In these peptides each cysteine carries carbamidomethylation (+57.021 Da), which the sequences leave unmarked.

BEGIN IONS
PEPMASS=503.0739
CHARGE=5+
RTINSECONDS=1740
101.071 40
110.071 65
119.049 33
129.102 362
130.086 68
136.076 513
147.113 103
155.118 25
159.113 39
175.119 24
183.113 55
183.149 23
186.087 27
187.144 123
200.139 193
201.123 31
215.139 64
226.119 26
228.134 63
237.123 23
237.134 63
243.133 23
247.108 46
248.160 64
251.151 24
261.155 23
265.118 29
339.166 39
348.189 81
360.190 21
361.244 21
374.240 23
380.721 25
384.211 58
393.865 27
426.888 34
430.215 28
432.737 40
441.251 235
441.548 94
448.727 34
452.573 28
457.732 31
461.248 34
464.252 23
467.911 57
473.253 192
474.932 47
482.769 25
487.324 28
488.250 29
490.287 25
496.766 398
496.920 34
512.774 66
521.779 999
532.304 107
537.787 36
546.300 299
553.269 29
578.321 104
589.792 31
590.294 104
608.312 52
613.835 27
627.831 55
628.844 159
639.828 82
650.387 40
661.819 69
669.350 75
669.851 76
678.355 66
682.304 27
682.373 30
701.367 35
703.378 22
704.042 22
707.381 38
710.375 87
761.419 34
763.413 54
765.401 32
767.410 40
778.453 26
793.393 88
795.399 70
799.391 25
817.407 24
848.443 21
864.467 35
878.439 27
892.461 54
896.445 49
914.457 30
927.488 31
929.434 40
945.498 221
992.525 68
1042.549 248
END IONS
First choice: NVARSLLMERDALKPN[Deamidated]SPLTER [about even]
Assignments:
y9++ 521.78
y9 1042.55
b4 441.25
y10++ 578.32
y9+++ 348.19
b12-H2O++ 669.85
y17++ 992.53
y9-H2O++ 512.77
y8-H2O 896.45
y8-H2O++ 448.73
y8++ 457.73
y8 914.46
y11++ 613.84
y7-H2O 799.39
y7 817.41
y1 175.12

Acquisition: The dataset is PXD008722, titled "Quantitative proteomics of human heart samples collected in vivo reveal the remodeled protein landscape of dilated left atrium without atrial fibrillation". The sample under study is from Homo sapiens. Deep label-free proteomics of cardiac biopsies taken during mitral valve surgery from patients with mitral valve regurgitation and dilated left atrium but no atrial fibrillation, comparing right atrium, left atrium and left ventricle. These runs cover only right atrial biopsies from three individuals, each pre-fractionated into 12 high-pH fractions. Conditions of this sample: material: right atrium biopsy; clinical group: mitral valve regurgitation; fraction: 10. Enzyme: trypsin. Spectra from Q Exactive, fragmentation method HCD.